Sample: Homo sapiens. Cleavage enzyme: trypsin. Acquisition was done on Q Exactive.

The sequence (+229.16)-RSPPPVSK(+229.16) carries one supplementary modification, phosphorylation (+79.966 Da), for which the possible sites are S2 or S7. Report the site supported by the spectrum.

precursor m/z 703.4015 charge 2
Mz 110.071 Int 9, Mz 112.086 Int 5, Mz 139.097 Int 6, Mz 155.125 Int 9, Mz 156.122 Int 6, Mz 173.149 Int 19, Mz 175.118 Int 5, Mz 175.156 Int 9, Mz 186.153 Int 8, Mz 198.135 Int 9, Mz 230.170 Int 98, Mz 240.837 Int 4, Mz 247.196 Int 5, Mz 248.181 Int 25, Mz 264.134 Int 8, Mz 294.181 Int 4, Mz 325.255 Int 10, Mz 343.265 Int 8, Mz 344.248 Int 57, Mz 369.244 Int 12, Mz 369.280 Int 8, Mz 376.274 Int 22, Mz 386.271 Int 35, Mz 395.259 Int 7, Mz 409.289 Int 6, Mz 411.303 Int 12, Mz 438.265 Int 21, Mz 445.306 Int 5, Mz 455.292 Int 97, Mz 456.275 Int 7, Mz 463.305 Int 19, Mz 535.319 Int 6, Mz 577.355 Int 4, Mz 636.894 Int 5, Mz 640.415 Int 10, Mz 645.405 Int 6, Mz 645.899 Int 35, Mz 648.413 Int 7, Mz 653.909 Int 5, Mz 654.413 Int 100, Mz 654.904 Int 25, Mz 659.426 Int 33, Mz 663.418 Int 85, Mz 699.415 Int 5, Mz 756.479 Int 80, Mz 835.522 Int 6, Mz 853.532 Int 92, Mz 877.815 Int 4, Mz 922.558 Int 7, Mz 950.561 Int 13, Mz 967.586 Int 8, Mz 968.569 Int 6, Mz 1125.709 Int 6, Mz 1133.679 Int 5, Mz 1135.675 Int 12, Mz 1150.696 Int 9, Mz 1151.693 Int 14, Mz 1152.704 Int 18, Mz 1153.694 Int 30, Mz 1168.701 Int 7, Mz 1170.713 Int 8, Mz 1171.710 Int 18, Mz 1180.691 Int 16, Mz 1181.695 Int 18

Ion(s) y4 at 659.426, y5 at 756.479 and y6 at 853.532: match for S2, no match for S7. Modified at S2: (+229.16)-RS(+79.97)PPPVSK(+229.16).

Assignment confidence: 99%
Peak identities:
Imm-R-NH3: 112.086
tag ion: 230.170
internal PPV: 294.181
y1: 376.274
b1: 386.271
b2-H3PO4: 455.292
y2: 463.305
parent-H3PO4²⁺: 654.413
y4: 659.426
y5: 756.479
y6-H2O: 835.522
y6: 853.532
y7-H3PO4: 922.558